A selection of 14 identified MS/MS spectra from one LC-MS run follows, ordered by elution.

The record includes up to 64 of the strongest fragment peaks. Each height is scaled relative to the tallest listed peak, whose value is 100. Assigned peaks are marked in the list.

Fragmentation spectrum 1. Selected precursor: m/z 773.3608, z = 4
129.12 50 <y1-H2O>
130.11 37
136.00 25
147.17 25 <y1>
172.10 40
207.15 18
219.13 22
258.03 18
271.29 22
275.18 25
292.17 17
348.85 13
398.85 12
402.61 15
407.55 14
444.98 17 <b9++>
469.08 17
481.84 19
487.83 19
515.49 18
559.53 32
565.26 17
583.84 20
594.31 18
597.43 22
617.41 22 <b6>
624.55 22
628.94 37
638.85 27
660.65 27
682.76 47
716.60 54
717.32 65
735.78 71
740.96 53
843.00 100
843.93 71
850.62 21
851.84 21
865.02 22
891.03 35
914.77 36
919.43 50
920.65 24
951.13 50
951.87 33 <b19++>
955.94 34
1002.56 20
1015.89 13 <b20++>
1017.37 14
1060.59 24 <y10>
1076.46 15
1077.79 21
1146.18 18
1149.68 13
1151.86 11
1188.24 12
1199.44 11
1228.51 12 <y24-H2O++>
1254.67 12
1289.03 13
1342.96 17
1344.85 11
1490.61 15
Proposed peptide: KSTGKDLSASNNSEGNPTNQNTAEDQASPK, probability 90%
Mods: none | Precursor error: +0.2 ppm | Cleavages seen: 5 of 29 | Protein: LOC496029 protein (snapc2.L, Q5PQ00)

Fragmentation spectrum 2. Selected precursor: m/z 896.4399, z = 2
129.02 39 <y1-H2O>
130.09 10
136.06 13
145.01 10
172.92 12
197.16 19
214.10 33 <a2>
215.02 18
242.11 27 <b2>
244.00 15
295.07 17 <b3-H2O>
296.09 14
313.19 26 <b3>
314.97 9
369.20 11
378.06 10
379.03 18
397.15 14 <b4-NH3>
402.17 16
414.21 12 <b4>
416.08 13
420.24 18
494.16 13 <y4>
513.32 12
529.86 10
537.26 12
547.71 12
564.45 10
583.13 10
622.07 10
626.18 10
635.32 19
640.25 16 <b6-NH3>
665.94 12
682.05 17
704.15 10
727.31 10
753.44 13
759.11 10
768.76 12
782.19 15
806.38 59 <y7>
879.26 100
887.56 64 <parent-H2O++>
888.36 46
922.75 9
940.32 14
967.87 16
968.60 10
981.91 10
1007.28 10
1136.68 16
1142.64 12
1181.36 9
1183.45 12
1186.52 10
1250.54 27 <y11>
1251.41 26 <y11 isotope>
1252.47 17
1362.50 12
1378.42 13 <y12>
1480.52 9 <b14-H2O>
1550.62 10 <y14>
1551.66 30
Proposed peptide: QLATQDEEAPSQSLFK, probability 90%
Mods: none | Precursor error: -1.9 ppm | Cleavages seen: 6 of 15 | Protein: Conserved oligomeric Golgi complex subunit 1 (cog1.S, A0A1L8EM47)

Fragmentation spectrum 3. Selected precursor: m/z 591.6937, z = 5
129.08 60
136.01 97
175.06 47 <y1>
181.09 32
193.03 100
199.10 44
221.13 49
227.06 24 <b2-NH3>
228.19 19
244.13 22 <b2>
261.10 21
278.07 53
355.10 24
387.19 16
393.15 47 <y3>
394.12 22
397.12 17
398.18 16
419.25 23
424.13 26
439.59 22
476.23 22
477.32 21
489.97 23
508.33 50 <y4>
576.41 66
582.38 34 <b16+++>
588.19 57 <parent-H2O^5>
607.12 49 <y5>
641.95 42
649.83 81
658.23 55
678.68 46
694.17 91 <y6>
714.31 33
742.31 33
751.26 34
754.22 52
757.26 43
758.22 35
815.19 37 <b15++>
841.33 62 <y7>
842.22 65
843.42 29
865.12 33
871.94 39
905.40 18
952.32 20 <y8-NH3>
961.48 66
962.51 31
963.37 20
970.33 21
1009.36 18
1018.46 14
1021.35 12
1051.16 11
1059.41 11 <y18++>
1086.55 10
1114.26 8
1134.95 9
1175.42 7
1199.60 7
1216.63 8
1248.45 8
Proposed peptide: QDDSSSAFRSPRPTPDKLQFSVDAFR, probability 90%
Mods: none | Precursor error: +0.1 ppm | Cleavages seen: 10 of 25 | Protein: Zona pellucida sperm-binding protein 3 (XELAEV_18019354mg, A0A974HUC6)

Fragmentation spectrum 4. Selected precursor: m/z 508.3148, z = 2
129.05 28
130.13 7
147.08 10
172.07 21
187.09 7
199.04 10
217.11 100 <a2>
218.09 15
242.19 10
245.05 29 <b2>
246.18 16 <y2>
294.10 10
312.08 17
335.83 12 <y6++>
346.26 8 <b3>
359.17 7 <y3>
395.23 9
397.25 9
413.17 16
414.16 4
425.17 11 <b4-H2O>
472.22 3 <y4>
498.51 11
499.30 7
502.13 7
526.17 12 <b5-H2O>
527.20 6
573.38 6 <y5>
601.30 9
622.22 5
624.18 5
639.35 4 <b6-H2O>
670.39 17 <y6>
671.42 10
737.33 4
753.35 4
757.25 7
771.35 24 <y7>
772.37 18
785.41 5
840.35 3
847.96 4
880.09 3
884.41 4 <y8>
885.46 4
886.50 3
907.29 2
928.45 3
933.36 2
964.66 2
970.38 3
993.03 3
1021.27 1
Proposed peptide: MITPTIIKV, probability 99%
Mods: none | Precursor error: +0.3 ppm | Cleavages seen: 7 of 8

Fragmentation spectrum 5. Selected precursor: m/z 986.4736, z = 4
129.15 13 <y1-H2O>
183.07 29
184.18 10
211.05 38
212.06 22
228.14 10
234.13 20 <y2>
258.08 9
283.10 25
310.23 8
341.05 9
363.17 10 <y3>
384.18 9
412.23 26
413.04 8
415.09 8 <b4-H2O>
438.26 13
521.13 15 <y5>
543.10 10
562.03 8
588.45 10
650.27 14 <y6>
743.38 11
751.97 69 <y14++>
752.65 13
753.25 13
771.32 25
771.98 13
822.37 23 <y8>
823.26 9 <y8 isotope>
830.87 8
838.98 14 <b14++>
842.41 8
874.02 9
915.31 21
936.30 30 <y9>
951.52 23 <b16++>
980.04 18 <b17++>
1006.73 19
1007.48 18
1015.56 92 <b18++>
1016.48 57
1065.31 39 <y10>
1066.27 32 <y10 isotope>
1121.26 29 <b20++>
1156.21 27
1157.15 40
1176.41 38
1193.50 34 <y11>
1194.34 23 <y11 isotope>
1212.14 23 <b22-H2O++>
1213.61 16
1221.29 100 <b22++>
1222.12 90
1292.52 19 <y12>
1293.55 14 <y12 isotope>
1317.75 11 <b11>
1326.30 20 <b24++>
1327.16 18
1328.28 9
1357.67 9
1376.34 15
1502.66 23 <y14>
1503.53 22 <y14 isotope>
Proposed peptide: EFGVQIKFPDREETPQGAPNAEPLVQENGDEGTESK, probability 90%
Mods: none | Precursor error: +2.5 ppm | Cleavages seen: 16 of 35 | Protein: Vigilin (hdlbp.S, A0A1L8G4G8)

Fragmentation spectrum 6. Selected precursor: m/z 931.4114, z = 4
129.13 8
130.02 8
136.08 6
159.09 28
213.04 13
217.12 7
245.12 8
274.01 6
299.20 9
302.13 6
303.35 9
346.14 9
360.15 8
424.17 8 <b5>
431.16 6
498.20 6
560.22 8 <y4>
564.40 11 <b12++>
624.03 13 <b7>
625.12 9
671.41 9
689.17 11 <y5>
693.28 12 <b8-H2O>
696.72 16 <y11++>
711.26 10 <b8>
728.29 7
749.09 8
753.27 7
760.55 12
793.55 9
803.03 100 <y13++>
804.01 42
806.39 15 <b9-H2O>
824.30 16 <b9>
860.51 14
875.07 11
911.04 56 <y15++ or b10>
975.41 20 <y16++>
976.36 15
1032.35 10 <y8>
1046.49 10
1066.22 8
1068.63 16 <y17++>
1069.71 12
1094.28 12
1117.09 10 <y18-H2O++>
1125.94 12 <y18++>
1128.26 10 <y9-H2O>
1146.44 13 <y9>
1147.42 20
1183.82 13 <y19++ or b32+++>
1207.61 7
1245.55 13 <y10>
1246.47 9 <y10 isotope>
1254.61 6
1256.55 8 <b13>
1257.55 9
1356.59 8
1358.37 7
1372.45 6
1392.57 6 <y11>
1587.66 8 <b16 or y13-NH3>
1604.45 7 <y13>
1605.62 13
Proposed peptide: SAAGHSLSISTDETDDWETDPDFVNDIDEKEQR, probability 99%
Mods: none | Precursor error: +0.7 ppm | Cleavages seen: 16 of 32 | Protein: Cortactin S homeolog (cttn.S, B7ZQN6)

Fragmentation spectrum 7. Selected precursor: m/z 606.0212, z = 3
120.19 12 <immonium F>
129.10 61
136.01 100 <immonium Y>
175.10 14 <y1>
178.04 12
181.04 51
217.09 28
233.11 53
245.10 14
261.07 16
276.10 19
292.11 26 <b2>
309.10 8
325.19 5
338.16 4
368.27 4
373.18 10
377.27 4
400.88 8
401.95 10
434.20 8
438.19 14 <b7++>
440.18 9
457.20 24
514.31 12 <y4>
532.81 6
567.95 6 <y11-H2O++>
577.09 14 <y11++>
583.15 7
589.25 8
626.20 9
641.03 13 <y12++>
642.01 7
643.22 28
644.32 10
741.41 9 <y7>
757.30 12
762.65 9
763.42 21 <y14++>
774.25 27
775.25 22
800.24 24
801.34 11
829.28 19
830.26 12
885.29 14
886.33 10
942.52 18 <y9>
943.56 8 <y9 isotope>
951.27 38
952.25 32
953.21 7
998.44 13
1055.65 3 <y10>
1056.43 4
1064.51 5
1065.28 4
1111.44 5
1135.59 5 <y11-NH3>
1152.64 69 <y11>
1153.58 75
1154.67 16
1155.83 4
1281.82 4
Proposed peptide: YQPFKPLSNGGIIILR, probability 99%
Mods: none | Precursor error: +0.6 ppm | Cleavages seen: 8 of 15 | Protein: 26S proteasome non-ATPase regulatory subunit 1 (psmd1.L, Q4V874)

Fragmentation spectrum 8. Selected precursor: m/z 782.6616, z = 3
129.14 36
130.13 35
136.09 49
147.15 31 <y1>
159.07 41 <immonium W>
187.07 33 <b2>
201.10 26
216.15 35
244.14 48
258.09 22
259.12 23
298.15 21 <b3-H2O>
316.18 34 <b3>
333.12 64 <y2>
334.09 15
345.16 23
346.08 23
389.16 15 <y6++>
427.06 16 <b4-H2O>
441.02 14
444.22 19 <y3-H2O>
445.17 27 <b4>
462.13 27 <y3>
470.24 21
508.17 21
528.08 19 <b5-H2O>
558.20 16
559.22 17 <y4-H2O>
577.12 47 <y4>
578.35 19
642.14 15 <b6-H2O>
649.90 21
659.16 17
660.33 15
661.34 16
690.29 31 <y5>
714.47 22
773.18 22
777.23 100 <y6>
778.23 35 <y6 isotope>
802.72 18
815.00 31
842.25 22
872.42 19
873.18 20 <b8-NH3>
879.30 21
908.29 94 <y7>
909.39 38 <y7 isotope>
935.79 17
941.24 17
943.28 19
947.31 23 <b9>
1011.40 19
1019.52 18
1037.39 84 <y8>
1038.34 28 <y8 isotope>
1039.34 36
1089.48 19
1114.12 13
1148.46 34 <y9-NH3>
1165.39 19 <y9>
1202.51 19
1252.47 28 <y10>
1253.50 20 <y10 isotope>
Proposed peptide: VSEETNDDGFSQEMSLDEWK, probability 99%
Mods: none | Precursor error: -0.5 ppm | Cleavages seen: 14 of 19

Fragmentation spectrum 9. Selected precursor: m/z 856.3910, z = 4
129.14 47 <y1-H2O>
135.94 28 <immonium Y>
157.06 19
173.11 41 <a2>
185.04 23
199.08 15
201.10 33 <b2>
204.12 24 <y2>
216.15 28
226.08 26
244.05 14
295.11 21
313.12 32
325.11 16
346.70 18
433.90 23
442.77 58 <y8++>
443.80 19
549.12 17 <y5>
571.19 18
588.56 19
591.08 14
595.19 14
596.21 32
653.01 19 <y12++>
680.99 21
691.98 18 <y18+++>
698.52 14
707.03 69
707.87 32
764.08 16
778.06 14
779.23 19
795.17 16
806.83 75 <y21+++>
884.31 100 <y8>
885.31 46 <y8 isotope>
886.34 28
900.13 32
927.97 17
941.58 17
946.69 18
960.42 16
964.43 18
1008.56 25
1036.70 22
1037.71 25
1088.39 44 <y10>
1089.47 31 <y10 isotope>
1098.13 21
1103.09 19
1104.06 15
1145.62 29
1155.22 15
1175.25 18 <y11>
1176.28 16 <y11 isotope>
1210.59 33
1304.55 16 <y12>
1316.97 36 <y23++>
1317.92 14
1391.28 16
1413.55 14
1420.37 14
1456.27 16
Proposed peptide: ISPSQMFTLETDKYSQFDESGFPTHDTEGK, probability 90%
Mods: none | Precursor error: +1.5 ppm | Cleavages seen: 10 of 29

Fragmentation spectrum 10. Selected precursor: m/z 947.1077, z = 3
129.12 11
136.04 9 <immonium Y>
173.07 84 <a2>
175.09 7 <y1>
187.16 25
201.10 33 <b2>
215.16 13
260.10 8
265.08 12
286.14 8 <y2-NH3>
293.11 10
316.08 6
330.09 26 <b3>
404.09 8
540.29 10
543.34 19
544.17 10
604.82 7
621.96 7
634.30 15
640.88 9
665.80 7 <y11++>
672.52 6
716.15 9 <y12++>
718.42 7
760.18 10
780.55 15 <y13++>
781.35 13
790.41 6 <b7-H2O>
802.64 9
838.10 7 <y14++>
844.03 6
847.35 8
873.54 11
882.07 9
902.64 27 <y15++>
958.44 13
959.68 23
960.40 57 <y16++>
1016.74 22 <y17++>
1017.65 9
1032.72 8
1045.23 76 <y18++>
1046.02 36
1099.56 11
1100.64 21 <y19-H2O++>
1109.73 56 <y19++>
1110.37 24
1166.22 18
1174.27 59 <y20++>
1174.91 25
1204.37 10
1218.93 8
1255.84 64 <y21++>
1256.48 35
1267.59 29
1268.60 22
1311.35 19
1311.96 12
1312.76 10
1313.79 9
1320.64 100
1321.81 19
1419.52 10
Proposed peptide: TVEYEEGIDEDETLREMVQQAAQR, probability 99%
Mods: none | Precursor error: +1.2 ppm | Cleavages seen: 13 of 23

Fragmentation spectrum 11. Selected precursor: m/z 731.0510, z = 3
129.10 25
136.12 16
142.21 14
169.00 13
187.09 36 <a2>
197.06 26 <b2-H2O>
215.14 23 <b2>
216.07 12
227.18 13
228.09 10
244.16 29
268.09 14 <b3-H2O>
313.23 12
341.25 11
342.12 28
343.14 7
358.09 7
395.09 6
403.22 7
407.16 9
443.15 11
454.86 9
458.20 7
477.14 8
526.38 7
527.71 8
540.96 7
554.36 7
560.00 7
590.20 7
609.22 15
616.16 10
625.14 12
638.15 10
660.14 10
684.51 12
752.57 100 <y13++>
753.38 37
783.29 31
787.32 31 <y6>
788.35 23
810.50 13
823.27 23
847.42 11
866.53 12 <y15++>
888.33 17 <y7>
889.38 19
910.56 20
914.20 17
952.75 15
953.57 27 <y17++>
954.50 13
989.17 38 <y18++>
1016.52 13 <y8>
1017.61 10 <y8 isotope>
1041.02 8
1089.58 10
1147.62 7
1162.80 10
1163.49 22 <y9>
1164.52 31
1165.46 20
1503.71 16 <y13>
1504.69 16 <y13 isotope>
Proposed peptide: LTASSLDPSGVFKTPSWIER, probability 90%
Mods: none | Precursor error: -0.4 ppm | Cleavages seen: 8 of 19

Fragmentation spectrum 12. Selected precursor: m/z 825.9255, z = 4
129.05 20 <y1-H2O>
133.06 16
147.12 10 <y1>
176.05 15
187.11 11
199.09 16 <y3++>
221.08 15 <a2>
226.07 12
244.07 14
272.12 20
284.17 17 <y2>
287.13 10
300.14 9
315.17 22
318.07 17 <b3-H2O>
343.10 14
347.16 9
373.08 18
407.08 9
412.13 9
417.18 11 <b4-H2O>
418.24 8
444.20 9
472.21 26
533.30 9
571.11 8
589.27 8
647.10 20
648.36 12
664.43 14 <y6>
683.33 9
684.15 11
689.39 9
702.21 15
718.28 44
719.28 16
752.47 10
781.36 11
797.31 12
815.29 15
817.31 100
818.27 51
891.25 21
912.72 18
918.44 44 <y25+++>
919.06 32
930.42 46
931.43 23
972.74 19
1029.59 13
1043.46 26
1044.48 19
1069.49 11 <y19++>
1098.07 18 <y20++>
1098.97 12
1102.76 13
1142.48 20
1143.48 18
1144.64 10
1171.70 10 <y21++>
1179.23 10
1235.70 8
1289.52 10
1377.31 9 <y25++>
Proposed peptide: FTSVIPTNVFGPHDNFNIDDGHVLPGLIHK, probability 90%
Mods: none | Precursor error: +0.0 ppm | Cleavages seen: 8 of 29

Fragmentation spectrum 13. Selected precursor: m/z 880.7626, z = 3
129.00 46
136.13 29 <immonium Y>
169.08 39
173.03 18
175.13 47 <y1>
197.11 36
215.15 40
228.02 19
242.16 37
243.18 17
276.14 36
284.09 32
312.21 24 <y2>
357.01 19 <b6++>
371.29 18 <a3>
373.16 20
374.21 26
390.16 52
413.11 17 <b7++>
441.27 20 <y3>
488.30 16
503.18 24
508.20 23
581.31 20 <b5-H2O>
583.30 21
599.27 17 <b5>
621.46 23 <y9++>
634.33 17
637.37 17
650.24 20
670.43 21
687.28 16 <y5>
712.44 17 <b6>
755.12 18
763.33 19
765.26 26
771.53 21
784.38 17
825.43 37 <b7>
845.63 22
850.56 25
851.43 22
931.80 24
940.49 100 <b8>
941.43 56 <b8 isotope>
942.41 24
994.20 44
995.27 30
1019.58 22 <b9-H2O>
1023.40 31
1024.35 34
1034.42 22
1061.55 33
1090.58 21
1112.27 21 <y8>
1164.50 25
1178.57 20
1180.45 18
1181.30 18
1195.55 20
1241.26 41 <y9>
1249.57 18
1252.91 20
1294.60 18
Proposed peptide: ERISLLLDPGSFAEYDM[Oxidation]FVEHR, probability 99%
Mods: oxidation on M17 | Precursor error: -1.1 ppm | Cleavages seen: 10 of 21

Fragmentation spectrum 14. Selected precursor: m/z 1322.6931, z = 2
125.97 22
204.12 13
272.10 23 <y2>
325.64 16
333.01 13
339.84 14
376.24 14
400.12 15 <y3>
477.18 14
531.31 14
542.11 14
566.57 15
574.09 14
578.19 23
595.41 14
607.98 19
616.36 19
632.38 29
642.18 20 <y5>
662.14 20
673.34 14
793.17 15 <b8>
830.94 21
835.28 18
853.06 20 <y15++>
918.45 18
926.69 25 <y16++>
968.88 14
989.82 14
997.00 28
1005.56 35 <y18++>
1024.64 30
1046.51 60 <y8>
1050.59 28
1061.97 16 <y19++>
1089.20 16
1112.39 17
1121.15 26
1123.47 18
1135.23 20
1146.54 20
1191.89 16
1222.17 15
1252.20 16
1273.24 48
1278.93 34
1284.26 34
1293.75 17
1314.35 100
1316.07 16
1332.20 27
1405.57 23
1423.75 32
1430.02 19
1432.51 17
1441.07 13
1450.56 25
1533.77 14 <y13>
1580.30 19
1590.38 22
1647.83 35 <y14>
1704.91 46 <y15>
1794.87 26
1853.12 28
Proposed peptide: AYSEALSAFGNGALFVEKFIEKPR, probability 90%
Mods: none | Precursor error: +0.7 ppm | Cleavages seen: 10 of 23

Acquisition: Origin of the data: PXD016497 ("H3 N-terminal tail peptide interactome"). Sample origin: Xenopus laevis. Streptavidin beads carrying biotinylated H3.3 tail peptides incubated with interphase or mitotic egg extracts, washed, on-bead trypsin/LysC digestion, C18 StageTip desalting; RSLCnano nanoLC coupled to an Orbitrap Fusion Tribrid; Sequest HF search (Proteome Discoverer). Experimental condition: material: egg extract; extract: biotinylated H3.3 N-terminal tail peptide pull-down, streptavidin beads. The proteins underwent trypsin digestion. The peptide ions were fragmented by HCD. Fragments were measured at unit resolution, so match them within 0.5 m/z.